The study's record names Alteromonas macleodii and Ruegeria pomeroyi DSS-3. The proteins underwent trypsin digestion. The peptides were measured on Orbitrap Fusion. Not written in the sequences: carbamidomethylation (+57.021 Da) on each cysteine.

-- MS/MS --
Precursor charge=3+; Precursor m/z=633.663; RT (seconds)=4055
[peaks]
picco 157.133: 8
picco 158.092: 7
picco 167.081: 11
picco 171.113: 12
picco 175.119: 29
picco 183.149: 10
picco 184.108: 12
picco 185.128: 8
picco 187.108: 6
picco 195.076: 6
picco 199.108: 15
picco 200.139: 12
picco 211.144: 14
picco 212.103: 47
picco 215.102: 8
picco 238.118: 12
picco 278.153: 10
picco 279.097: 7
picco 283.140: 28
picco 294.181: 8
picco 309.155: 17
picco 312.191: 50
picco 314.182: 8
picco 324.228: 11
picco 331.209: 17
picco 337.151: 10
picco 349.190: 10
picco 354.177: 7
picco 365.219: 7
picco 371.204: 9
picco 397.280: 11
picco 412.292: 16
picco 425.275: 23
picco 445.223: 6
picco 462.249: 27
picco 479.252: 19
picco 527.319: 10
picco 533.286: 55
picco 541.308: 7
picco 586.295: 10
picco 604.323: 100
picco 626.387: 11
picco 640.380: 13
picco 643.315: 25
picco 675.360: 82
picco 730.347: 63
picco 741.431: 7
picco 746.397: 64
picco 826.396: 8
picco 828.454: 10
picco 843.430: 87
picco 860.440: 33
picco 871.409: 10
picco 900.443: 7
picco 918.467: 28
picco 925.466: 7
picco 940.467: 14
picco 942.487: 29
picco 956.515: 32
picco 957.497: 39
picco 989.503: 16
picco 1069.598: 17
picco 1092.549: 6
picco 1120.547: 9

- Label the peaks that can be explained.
  175.119 -> y1 +R; 331.209 -> y3 +GV; 462.249 -> y4 +M; 533.286 -> y5 +A; 604.323 -> y6 +A; 675.360 -> y7 +A; 746.397 -> y8 +A; 860.440 -> y9 +N; 957.497 -> y10 +P; 479.252 -> y10++; 185.128 -> b2 +IA; 412.292 -> b4 +KV; 527.319 -> b5 +D; 626.387 -> b6 +V; 942.487 -> b9 +DSN; 158.092 -> y1-NH3; 314.182 -> y3-NH3; 445.223 -> y4-NH3; 940.467 -> y10-NH3; 925.466 -> b9-NH3; 157.133 -> a2; 184.108 -> internal NP-CO; 187.108 -> internal VD-CO; 200.139 -> internal AK; 212.103 -> internal NP; 215.102 -> internal VD; 283.140 -> internal PNA; 354.177 -> internal PNAA

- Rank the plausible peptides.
  * IAKVDVDSNPNAAAAMGVR, confident
Looks chimeric with: RVDVAVYDAMK (2+), giving 278.153 -> y2; 349.190 -> y3; 371.204 -> b3; 541.308 -> b5; 640.380 -> b6; 918.467 -> b8; 989.503 -> b9; 1120.547 -> b10